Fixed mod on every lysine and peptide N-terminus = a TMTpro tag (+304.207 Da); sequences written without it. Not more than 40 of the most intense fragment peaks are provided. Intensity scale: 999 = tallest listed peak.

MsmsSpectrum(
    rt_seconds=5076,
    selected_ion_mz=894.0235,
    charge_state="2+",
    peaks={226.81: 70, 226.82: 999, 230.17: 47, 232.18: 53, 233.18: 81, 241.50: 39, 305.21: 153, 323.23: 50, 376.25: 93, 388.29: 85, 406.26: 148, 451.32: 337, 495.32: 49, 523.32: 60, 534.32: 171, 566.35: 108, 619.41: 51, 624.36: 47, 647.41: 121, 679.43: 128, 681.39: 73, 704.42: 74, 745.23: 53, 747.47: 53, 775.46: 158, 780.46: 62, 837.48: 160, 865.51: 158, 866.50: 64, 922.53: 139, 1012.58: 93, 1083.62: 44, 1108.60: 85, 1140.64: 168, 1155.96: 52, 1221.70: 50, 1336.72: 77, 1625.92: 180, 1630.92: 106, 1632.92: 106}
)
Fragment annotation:
451.32	y1
566.35	y2
679.43	y3
865.51	y4
1012.58	y5
1083.62	y6
1140.64	y7
406.26	b1
534.32	b2
647.41	b3
704.42	b4
775.46	b5
922.53	b6
1108.60	b7
1221.70	b8
1336.72	b9
619.41	a3
747.47	a5
305.21	whole tag
Call: TQIGAFWLDK
Probability: 99%
Other possibilities: none close
Modified residues: only the fixed ones
Chemical formula: C72[13C]14H133N15[15N]4O21
Calculated mass: 1786.0275 Da
Bonds covered: 9 of 9
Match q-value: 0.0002
Protein: GDP-mannose pyrophosphatase (nudF, Q6MIH8)
Residues: 166-175
Order taken from the database: none

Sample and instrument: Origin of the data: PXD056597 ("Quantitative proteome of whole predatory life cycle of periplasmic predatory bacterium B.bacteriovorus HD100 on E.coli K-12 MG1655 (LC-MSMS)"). The sample was prepared from Bdellovibrio bacteriovorus HD100. Conditions of this sample: strain: HD100 and K-12 MG1655; material: cell pellet; genotype: wild type; medium: Ca/HEPES buffer. The protein sample was treated with trypsin for digestion. Instrument of acquisition: Orbitrap Fusion Lumos.